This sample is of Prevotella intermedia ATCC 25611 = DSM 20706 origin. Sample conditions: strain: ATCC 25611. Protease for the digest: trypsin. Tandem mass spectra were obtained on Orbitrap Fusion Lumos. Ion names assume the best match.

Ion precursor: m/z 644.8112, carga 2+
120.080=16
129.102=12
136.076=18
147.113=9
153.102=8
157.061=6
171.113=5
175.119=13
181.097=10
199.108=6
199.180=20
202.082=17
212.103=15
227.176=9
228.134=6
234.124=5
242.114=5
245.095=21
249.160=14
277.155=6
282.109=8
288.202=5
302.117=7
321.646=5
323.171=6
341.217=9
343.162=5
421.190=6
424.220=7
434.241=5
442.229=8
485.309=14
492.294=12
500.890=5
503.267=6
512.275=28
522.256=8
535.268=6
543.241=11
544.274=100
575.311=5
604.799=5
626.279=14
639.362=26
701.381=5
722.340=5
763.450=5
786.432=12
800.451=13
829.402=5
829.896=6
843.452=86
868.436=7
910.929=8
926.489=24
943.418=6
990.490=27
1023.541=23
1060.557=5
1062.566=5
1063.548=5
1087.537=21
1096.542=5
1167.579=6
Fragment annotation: y1 +R (175.12), y2 +I (288.20), y4 +GF (492.29), y5 +F (639.36), y6 +F (786.43), y7 +G (843.45), y8 +M[Oxidation] (990.49), y9 +P (1087.54), y9²⁺ (544.27), b2 +SN (202.08), y8-CH4SO (926.49), y9-CH4SO (1023.54), y9-CH4SO²⁺ (512.28), b3-NH3 (282.11), internal NP (212.10), internal PM[Oxidation] (245.10), internal PM[Oxidation]G (302.12), immonium F (120.08)
Candidates, best first:
#1 SNPM[Oxidation]GFFGFIR (0.99)
Formula: C60H85N15O15S | Precursor error: +0.6 ppm | Intensity explained: 57% | Bonds covered: 8 of 10 | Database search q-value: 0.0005 | Termini: one end was not made by the enzyme